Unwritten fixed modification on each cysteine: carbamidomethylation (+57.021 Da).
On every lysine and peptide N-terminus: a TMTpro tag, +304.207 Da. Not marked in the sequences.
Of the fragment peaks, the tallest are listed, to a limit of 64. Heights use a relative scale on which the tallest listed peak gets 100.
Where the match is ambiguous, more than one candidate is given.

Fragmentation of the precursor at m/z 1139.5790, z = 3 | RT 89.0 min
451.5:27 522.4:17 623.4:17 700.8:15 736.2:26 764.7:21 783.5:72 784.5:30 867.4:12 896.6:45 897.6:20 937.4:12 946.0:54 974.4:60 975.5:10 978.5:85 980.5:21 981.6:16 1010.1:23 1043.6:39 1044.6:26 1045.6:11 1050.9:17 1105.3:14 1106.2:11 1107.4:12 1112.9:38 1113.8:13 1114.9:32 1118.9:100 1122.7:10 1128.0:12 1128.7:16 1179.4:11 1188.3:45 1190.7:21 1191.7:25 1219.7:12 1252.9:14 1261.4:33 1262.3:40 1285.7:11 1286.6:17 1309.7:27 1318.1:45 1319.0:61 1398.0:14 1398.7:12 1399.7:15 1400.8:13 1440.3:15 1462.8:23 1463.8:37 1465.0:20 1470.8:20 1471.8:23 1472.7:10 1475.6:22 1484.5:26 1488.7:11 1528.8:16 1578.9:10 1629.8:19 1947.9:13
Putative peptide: HTGPGILSM[Oxidation]ANAGPNTN[Deamidated]GSQFFICTAK
Estimated confidence: tentative
Also possible: HTGPGILSM[Oxidation]AN[Deamidated]AGPNTNGSQFFICTAK, speculative; HTGPGILSM[Oxidation]ANAGPN[Deamidated]TNGSQFFICTAK, speculative
Same sequence; the site is what is uncertain.
Protein: Peptidyl-prolyl cis-trans isomerase A (PPIA, P62937)
Precursor neutral mass: 3415.715 Da
Peak annotations (top candidate): y_1 = 451.5; y_2 = 522.4; y_3 = 623.4; b_12++ = 736.2; b_13++ = 764.7; y_4 = 783.5; y_4 13C = 784.5; b_6 = 867.4; y_5 = 896.6; y_5 13C = 897.6; y_15++ = 974.4; b_17++ = 978.5; b_7 = 980.5; b_7 13C = 981.6; y_6 = 1043.6; y_6 13C = 1044.6; y_7 = 1190.7; b_22++ = 1261.4; b_10 = 1285.7; b_23++ = 1318.1; b_24++ = 1398.0; b_11 = 1399.7; b_11 13C = 1400.8; y_10 = 1462.8; b_12 = 1470.8; b_12 13C = 1471.8; y_26++ = 1488.7

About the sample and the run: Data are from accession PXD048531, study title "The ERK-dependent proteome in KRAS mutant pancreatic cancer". Sample source (organism): Homo sapiens. Protease for the digest: trypsin. These are CID spectra acquired on Orbitrap Fusion Lumos. Fragment masses are of low resolution, good to about 0.5 m/z.